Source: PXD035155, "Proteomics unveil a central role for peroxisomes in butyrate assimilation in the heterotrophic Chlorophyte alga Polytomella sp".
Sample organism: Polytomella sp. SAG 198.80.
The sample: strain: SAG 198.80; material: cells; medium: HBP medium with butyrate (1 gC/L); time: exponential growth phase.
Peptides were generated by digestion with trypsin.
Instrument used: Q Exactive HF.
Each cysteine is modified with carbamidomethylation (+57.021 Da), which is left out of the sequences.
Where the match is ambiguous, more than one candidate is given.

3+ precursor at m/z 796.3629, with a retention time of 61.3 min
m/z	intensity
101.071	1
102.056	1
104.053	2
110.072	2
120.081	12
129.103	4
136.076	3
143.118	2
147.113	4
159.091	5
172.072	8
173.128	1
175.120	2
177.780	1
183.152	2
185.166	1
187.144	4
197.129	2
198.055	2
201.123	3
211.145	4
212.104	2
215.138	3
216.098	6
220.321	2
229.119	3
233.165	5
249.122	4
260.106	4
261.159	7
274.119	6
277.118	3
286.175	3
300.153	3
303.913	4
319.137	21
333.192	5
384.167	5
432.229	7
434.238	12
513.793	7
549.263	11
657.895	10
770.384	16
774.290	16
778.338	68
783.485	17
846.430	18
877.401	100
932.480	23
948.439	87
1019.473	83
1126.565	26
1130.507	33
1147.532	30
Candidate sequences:
1. GNFLFEWSQMQAAVNDDTWK | 0.99
Modified residues: none
Molecular formula: C108H151N27O33S
Precursor mass error: -0.8 ppm
Share of listed intensity explained: 74%
Cleavages seen: 12 of 19
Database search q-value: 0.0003
From protein: PB1 domain-containing protein (PPAR00522_LOCUS13407, A0A7S0V5M7)
Location: 569-588
Measured neutral mass: 2386.067 Da
Peak labels:
- Imm-Q, 101.07
- Imm-E, 102.06
- Imm-M, 104.05
- Imm-F, 120.08
- y1-18, 129.10
- y1, 147.11
- Imm-W, 159.09
- b2, 172.07
- int(SQ), 216.10
- int(FL-28), 233.17
- int(FE-28), 249.12
- int(QM), 260.11
- int(FL), 261.16
- int(WS), 274.12
- int(FE), 277.12
- b3, 319.14
- y2, 333.19
- b4, 432.23
- y3, 434.24
- y4, 549.26
- y6, 778.34
- y7, 877.40
- y8, 948.44
- y9, 1019.47
- y10-17, 1130.51
- y10, 1147.53